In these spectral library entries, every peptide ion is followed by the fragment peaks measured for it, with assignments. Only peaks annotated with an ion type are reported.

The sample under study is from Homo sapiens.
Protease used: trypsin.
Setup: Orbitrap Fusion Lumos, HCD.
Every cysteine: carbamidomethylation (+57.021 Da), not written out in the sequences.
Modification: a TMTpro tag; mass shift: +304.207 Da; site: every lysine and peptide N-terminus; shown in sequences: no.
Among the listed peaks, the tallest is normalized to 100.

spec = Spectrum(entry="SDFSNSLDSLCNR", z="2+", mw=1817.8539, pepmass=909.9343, peaks=[(175.119, 16, "y1"), (272.135, 4, "y2-NH3"), (289.162, 4, "y2"), (305.214, 14, "whole tag"), (392.247, 8, "b1"), (432.166, 9, "y3-NH3"), (449.192, 4, "y3"), (507.274, 24, "b2"), (562.275, 5, "y4"), (649.308, 100, "y5"), (654.341, 8, "b3"), (741.375, 7, "b4"), (764.336, 8, "y6"), (855.416, 9, "b5"), (877.418, 5, "y7"), (900.931, 15, "precursor-H2O²⁺"), (942.449, 11, "b6"), (964.451, 8, "y8"), (1055.539, 8, "b7"), (1078.497, 8, "y9"), (1165.526, 12, "y10"), (1170.559, 34, "b8"), (1257.594, 8, "b9"), (1295.565, 5, "y11-NH3"), (1312.594, 58, "y11"), (1427.616, 8, "y12")])
Certainty: secure

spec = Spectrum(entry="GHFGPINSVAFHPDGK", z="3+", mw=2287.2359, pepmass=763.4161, peaks=[(110.071, 36, "immonium H"), (305.215, 18, "whole tag"), (352.196, 10, "b4²⁺"), (362.236, 9, "b1"), (420.240, 23, "y5-H2O²⁺"), (451.321, 20, "y1"), (457.265, 9, "b6²⁺"), (499.297, 12, "b2"), (508.342, 47, "y2"), (514.285, 9, "b7²⁺"), (548.796, 20, "b8-H2O²⁺"), (557.803, 24, "b8²⁺"), (598.331, 26, "b9-H2O²⁺"), (607.338, 13, "b9²⁺"), (623.370, 13, "y3"), (634.344, 9, "b10-NH3²⁺"), (642.856, 38, "b10²⁺"), (646.364, 11, "b3"), (703.386, 11, "b4"), (720.422, 100, "y4"), (857.479, 7, "y5"), (1009.563, 10, "b7-H2O"), (1075.590, 11, "y7"), (1096.581, 6, "b8-H2O"), (1284.702, 15, "b10"), (1403.775, 8, "a11"), (1431.771, 14, "b11"), (1432.777, 21, "b11+i")])
Certainty: secure

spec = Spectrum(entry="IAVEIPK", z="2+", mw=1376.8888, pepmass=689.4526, peaks=[(300.155, 1, "AVE internal"), (305.214, 9, "whole tag"), (387.237, 2, "y4-NH3²⁺"), (390.304, 7, "a1"), (418.299, 21, "b1"), (451.321, 12, "y1"), (489.336, 9, "b2"), (548.373, 100, "y2"), (661.458, 18, "y3"), (680.447, 2, "precursor-H2O²⁺"), (717.447, 36, "b4"), (802.537, 3, "a5"), (830.531, 56, "b5"), (889.568, 6, "y5"), (927.583, 1, "b6"), (960.605, 11, "y6")])
Certainty: probable